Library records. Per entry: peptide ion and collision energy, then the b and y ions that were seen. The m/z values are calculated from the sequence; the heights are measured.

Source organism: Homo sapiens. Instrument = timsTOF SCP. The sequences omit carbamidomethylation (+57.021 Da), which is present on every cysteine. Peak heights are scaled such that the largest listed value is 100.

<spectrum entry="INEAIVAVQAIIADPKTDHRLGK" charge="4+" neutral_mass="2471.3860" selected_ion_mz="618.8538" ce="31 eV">
<productMz>881.5021 732.4201 767.9387 526.3040 357.1768 428.2140 541.2980 1051.6007 610.3784 675.8781</productMz>
<abundance>100.0 79.8 79.8 74.2 57.3 47.6 37.9 29.8 28.2 16.9</abundance>
<assignment>"y16^2+" "y13^2+" "y14^2+" "y9^2+" "b3" "b4" "b5" "y9" "y5" "y12^2+"</assignment>
</spectrum>

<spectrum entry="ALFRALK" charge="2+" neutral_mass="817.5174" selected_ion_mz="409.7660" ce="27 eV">
<productMz>488.2980 634.4035 559.3351 747.4875 672.4191 487.3351</productMz>
<abundance>100.0 90.5 56.7 48.7 45.9 23.0</abundance>
<assignment>"b4" "y5" "b5" "y6" "b6" "y4"</assignment>
</spectrum>

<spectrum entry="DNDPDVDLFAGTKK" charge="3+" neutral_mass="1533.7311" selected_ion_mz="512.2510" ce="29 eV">
<productMz>595.8244 879.4935 504.3140 230.0771 433.2769 978.5619 651.3824 1093.5887 653.3379</productMz>
<abundance>100.0 88.5 78.8 77.0 70.8 58.4 48.7 38.1 17.7</abundance>
<assignment>"y11^2+" "y8" "y5" "b2" "y4" "y9" "y6" "y10" "y12^2+"</assignment>
</spectrum>

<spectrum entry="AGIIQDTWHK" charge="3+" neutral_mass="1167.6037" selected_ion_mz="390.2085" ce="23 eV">
<productMz>549.2905 464.2378 571.2987 407.6957 814.3842 686.3256 927.4683 470.2510 355.2340</productMz>
<abundance>100.0 64.1 56.9 46.7 40.5 38.5 30.8 26.7 13.8</abundance>
<assignment>"y9^2+" "y7^2+" "y4" "y6^2+" "y6" "y5" "y7" "y3" "b4"</assignment>
</spectrum>

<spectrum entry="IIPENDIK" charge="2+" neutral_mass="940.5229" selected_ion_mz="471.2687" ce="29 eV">
<productMz>715.3621 375.2238 618.3093 260.1969 489.2667 828.4462 682.3406</productMz>
<abundance>100.0 94.7 89.5 66.7 63.1 57.9 37.7</abundance>
<assignment>"y6" "y3" "y5" "y2" "y4" "y7" "b6"</assignment>
</spectrum>

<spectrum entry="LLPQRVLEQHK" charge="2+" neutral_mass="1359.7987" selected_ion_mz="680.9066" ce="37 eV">
<productMz>412.2303 541.2729 949.5829 707.4563 608.3879 1134.6378 1077.6415</productMz>
<abundance>100.0 92.8 83.2 57.8 56.6 51.8 28.9</abundance>
<assignment>"y3" "y4" "b8" "b6" "b5" "y9" "b9"</assignment>
</spectrum>

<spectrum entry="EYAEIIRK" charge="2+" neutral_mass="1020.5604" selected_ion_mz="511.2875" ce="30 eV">
<productMz>729.4617 529.3820 658.4246 892.5251 416.2980 303.2139 364.1503 493.1929 293.1132 875.4622</productMz>
<abundance>100.0 81.3 79.5 41.7 26.6 21.5 15.5 14.9 13.1 5.0</abundance>
<assignment>"y6" "y4" "y5" "y7" "y3" "y2" "b3" "b4" "b2" "b7"</assignment>
</spectrum>

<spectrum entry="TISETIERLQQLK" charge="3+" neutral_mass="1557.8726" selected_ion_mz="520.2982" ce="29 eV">
<productMz>672.8777 706.8908 564.8404 629.3617 260.1969 388.2554 516.3140 650.3488 1027.6259 1171.6317 914.5418 729.4197 629.3981</productMz>
<abundance>100.0 79.9 60.7 53.7 42.4 41.0 37.5 31.4 31.0 26.6 24.0 22.3 4.4</abundance>
<assignment>"y11^2+" "b12^2+" "y9^2+" "y10^2+" "y2" "y3" "y4" "b11^2+" "y8" "b10" "y7" "y12^2+" "y5"</assignment>
</spectrum>

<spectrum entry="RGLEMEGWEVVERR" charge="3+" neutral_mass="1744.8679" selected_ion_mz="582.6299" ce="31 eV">
<productMz>645.8166 515.7751 795.3907 329.7034 544.7451 587.2970 658.3995 959.4404 331.2201 460.2627 773.3610 716.3396 559.3311 787.4421 456.2565 1088.4829</productMz>
<abundance>100.0 88.9 83.0 65.9 64.5 64.5 62.9 62.9 55.6 53.3 48.9 43.7 43.0 42.2 35.5 27.4</abundance>
<assignment>"y10^2+" "y8^2+" "y13^2+" "y5^2+" "b9^2+" "b5" "y5" "b8" "y2" "y3" "b7" "b6" "y4" "y6" "b4" "b9"</assignment>
</spectrum>

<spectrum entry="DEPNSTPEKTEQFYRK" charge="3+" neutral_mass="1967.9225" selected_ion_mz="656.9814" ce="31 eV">
<productMz>663.3461 757.3859 713.8699 303.2139 550.2984 862.9338 741.4042 543.2045 971.4945 814.4073 1513.7645</productMz>
<abundance>100.0 99.2 86.7 61.7 60.2 59.4 55.5 54.7 53.1 41.4 7.0</abundance>
<assignment>"y10^2+" "y12^2+" "y11^2+" "y2" "y8^2+" "y14^2+" "y5" "b5" "y7" "y13^2+" "y12"</assignment>
</spectrum>